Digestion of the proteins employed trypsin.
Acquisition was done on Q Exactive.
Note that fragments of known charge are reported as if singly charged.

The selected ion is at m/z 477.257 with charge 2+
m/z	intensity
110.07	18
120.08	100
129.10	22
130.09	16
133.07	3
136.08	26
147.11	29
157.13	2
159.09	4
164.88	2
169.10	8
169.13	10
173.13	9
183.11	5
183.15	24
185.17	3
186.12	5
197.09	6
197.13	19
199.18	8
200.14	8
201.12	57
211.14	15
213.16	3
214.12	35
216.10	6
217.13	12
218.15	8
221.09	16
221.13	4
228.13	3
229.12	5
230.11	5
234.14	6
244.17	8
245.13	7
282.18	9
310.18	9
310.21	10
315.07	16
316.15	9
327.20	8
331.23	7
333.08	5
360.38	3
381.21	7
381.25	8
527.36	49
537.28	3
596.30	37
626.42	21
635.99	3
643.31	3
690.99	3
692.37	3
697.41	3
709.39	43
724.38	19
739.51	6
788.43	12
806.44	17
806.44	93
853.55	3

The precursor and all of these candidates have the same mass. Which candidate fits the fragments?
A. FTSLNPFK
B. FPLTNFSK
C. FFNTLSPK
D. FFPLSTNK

B, sequence FPLTNFSK. Ion matches (b and y): 2 for A, 7 for B, 3 for C and 2 for D.

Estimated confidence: very strong
Identified fragments:
- 120.08: Imm-F
- 129.10: y1-H2O
- 130.09: y1-NH3
- 147.11: y1
- 217.13: a2
- 234.14: y2
- 245.13: b2
- 381.21: y3
- 596.30: y5
- 692.37: y6-NH3
- 709.39: y6
- 788.43: y7-H2O
- 806.44: y7